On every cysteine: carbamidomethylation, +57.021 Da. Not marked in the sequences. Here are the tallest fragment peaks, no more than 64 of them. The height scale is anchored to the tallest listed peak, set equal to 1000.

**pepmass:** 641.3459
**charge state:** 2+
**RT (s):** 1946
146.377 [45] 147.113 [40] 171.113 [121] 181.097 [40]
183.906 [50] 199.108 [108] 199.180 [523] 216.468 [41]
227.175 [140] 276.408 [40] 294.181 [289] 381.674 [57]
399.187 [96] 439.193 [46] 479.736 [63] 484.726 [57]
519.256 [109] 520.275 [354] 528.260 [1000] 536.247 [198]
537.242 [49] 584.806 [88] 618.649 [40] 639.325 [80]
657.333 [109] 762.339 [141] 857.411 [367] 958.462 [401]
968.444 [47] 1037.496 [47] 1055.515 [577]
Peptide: ILPTAEHPEFK
Estimated probability: 99%
Next best: n/a
Modified residues: none
Formula: C60H92N14O17
Calculated monoisotopic mass: 1280.6765 Da
Precursor mass error: +0.6 ppm
Matched intensity: 89%
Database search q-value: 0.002
Peptide ends: one end was not made by the enzyme
Order taken from the database: A5-E6, P8-E9
Interpreted peaks: 147.113 y1; 171.113 internal-PT-CO; 181.097 internal-PT-H2O; 199.108 internal-PT; 199.180 a2; 227.175 b2; 294.181 y2; 399.187 internal-PTAE; 439.193 internal-TAEH; 479.736 y8^2; 519.256 y9-H2O^2; 520.275 y4; 528.260 y9^2; 536.247 internal-PTAEH; 584.806 y10^2; 639.325 y5-H2O; 657.333 y5; 857.411 y7; 958.462 y8; 1037.496 y9-H2O; 1055.515 y9

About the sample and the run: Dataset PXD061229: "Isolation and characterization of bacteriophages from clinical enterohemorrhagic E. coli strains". Recorded for this sample: organism: Escherichia phage; strain: phi296; material: CsCl-purified phage particles; shiga toxin gene: absent. The protein sample was treated with trypsin for digestion. Instrument: Orbitrap Fusion Lumos; fragmentation: HCD.